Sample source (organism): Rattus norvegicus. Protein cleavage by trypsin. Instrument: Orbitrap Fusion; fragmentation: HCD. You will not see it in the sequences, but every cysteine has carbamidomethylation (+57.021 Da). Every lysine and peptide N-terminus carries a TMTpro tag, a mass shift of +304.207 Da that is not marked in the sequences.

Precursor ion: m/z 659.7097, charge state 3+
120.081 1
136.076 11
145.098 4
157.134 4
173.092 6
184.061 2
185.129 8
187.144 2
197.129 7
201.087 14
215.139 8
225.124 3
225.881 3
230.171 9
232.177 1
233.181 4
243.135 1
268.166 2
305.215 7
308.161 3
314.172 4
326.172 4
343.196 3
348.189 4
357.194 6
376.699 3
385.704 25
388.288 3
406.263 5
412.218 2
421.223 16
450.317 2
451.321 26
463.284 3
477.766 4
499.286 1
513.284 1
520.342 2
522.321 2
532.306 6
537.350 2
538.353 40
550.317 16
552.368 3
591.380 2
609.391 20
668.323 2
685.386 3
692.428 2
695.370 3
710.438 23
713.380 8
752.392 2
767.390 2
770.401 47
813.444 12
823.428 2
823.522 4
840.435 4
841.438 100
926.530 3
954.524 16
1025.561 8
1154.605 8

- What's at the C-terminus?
  K = lysine.

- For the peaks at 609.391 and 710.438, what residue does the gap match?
  It works out to 101.047, which fits threonine (T) (residue mass 101.048).

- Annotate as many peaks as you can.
  y1+ +K = 451.321, y2+ +S = 538.353, y3+ +A = 609.391, y4+ +T = 710.438, y5+ +I = 823.522, b1+ +T = 406.263, b2+ +G = 463.284, b3+ +S = 550.317, b4+ +Y = 713.380, b5+ +G = 770.401, b6+ +A = 841.438, b7+ +L = 954.524, b8+ +A = 1025.561, b9+ +E = 1154.605, y2-H2O+ = 520.342, y3-H2O+ = 591.380, y4-H2O+ = 692.428, b3-H2O+ = 532.306, b4-H2O+ = 695.370, b5-H2O+ = 752.392, b6-H2O+ = 823.428, a3+ = 522.321, a4+ = 685.386, a6+ = 813.444, a7+ = 926.530, int(TA-CO) = 145.098, int(AL-CO) = 157.134, int(TA) = 173.092, int(AL) = 185.129, int(IT-CO) = 187.144, int(IT-H2O) = 197.129, int(AE) = 201.087, int(IT) = 215.139, int(EI-H2O) = 225.124, int(EI) = 243.135, int(LAE) = 314.172, imm(Y) = 136.076, cleaved tag = 305.215

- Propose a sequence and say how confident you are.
  TGSYGALAEITASK
Estimated confidence: 99%

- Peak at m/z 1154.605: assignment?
  The peak at m/z 1154.605 is the ion b9+, which here means the first 9 residues (TGSYGALAE), charge 1+.